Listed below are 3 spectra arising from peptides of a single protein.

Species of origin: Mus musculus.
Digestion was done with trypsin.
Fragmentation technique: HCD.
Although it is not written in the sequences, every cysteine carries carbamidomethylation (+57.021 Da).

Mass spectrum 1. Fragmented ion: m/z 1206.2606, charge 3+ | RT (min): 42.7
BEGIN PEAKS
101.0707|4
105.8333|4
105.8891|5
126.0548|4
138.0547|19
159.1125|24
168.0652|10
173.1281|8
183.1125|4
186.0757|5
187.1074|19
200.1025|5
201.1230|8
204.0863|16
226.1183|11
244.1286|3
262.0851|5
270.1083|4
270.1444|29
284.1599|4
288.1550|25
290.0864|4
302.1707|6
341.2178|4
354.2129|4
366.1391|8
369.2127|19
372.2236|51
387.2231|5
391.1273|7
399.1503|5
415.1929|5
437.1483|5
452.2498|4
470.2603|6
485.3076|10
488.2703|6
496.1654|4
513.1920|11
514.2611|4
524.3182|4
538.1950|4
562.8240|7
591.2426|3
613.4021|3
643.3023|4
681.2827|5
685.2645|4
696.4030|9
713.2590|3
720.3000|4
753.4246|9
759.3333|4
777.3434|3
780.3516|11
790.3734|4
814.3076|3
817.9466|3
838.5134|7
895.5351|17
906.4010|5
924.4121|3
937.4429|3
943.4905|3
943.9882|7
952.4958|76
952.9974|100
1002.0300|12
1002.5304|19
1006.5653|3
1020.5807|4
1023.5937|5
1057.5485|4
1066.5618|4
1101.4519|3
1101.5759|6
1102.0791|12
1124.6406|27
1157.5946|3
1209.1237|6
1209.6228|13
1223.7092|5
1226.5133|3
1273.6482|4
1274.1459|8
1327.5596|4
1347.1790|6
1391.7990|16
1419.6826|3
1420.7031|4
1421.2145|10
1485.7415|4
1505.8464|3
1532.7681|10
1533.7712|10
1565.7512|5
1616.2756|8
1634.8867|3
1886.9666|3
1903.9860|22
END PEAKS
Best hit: SVTVTCEFFESQAQVPGDENPAVTQGPQKLPQK
Confidence: 0.99
Labelled peaks: immonium Q at 101.0707, a2 at 159.1125, int VT-CO at 173.1281, int VT-H2O at 183.1125, b2 at 187.1074, int QA at 200.1025, int VT at 201.1230, int PQ at 226.1183, int TC at 262.0851, int PGD at 270.1083, b3-H2O at 270.1444, int TVT-H2O at 284.1599, b3 at 288.1550, int TVT at 302.1707, y3-H2O at 354.2129, b4-H2O at 369.2127, y3 at 372.2236, b4 at 387.2231, int TCE at 391.1273, int PGDE at 399.1503, int SQAQ at 415.1929, int CEF at 437.1483, b5-H2O at 470.2603, y4 at 485.3076, b5 at 488.2703, int PGDEN at 513.1920, int TCEF at 538.1950, y10++ at 562.8240, y5 at 613.4021, y13++ at 696.4030, y14++ at 753.4246, b7-H2O at 759.3333, b7 at 777.3434, y15++ at 817.9466, y7 at 838.5134, y8 at 895.5351, b8-H2O at 906.4010, b8 at 924.4121, y18-H2O++ at 943.4905, y18-NH3++ at 943.9882, y18++ at 952.4958, y18++ isotope at 952.9974, y19++ at 1002.0300, y19++ isotope at 1002.5304, y9-NH3 at 1006.5653, y9 at 1023.5937, y20-NH3++ at 1057.5485, y21++ at 1101.5759, y21++ isotope at 1102.0791, y10 at 1124.6406, y23++ at 1209.1237, y23++ isotope at 1209.6228, y11 at 1223.7092, y24++ at 1273.6482, y24++ isotope at 1274.1459, y25++ at 1347.1790, y13 at 1391.7990, y26++ at 1420.7031, y26++ isotope at 1421.2145, y14 at 1505.8464, y15 at 1634.8867, y18-NH3 at 1886.9666, y18 at 1903.9860

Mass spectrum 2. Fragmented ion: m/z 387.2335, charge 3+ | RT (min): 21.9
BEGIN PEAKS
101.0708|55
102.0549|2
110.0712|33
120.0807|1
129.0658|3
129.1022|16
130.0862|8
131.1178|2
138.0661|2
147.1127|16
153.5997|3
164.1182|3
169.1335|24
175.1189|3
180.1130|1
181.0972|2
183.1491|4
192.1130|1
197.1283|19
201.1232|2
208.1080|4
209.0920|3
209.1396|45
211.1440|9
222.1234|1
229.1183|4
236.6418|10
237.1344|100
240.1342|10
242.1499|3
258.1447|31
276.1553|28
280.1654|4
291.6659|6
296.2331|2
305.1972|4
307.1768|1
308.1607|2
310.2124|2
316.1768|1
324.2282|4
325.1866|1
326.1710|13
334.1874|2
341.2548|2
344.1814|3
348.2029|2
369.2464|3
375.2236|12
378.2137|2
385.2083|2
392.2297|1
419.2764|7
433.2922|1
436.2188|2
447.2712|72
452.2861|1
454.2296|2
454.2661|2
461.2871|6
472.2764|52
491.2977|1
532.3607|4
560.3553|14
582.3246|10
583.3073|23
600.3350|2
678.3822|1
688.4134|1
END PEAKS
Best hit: HVPLIQPVEK
Confidence: 0.99
Labelled peaks: immonium Q at 101.0708, immonium E at 102.0549, immonium H at 110.0712, y1-H2O at 129.1022, y1-NH3 at 130.0862, y1 at 147.1127, int VP-CO at 169.1335, int PL-CO at 183.1491, int VP at 197.1283, int VE-CO at 201.1232, a2 at 209.1396, int PL at 211.1440, int VE at 229.1183, y4++ at 236.6418, b2 at 237.1344, int IQ at 242.1499, y2-H2O at 258.1447, y2 at 276.1553, y5-H2O++ at 291.6659, int PVE-H2O at 308.1607, int VPL at 310.2124, b3-H2O at 316.1768, int PLI at 324.2282, int QPV at 325.1866, int PVE at 326.1710, b3 at 334.1874, y3 at 375.2236, a4 at 419.2764, b4 at 447.2712, int PLIQ at 452.2861, int QPVE at 454.2296, y4-H2O at 454.2661, y4 at 472.2764, a5 at 532.3607, b5 at 560.3553, y5-H2O at 582.3246, y5-NH3 at 583.3073, y5 at 600.3350, b6 at 688.4134

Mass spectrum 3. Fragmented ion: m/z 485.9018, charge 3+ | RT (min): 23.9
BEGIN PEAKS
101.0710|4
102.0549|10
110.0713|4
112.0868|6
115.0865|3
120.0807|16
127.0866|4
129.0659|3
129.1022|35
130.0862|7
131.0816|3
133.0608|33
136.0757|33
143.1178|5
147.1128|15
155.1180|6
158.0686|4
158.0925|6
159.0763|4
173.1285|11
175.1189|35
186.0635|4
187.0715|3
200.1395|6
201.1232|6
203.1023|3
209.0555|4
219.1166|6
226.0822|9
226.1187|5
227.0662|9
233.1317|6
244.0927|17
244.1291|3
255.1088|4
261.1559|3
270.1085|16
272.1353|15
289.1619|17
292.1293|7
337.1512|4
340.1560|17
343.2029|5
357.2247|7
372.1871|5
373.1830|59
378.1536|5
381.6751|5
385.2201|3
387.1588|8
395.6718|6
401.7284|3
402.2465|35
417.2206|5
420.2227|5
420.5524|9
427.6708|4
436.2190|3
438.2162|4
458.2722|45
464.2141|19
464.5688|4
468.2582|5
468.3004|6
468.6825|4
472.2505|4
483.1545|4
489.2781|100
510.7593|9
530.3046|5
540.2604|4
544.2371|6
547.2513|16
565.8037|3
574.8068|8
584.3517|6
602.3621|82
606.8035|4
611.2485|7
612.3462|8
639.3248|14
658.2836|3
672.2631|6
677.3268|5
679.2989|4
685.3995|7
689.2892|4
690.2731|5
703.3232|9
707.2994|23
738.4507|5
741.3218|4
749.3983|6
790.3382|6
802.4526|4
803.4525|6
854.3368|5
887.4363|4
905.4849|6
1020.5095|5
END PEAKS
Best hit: DQKDGYM(+15.99)LSLNR
Confidence: 0.99
Labelled peaks: immonium Q at 101.0710, immonium R-NH3 at 112.0868, immonium Y at 136.0757, y1-NH3 at 158.0925, int LS-CO at 173.1285, y1 at 175.1189, int LS at 201.1232, b2-H2O at 226.0822, b2-NH3 at 227.0662, b2 at 244.0927, int KD at 244.1291, y2-NH3 at 272.1353, y2 at 289.1619, b3 at 372.1871, y3-NH3 at 385.2201, y3 at 402.2465, b7++ at 427.6708, int KDGY at 464.2141, precursor-CH4SO+++ at 464.5688, y4-NH3 at 472.2505, int DGYM(+15.99) at 483.1545, y4 at 489.2781, b5 at 544.2371, y10-CH4SO++ at 574.8068, y5-H2O at 584.3517, y5 at 602.3621, y10++ at 606.8035, y6-CH4SO at 685.3995, b6-H2O at 689.2892, b6-NH3 at 690.2731, b6 at 707.2994, y6 at 749.3983, b7-CH4SO at 790.3382, b7 at 854.3368, y8-CH4SO at 905.4849, y9-CH4SO at 1020.5095

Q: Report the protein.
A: Fetuin-B (Fetub, Q9QXC1).

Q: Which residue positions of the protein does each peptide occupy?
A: DQKDGYMLSLNR (58-69), HVPLIQPVEK (248-257), SVTVTCEFFESQAQVPGDENPAVTQGPQKLPQK (258-290).

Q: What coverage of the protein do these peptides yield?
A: Coverage = 55/388 residues = 14%.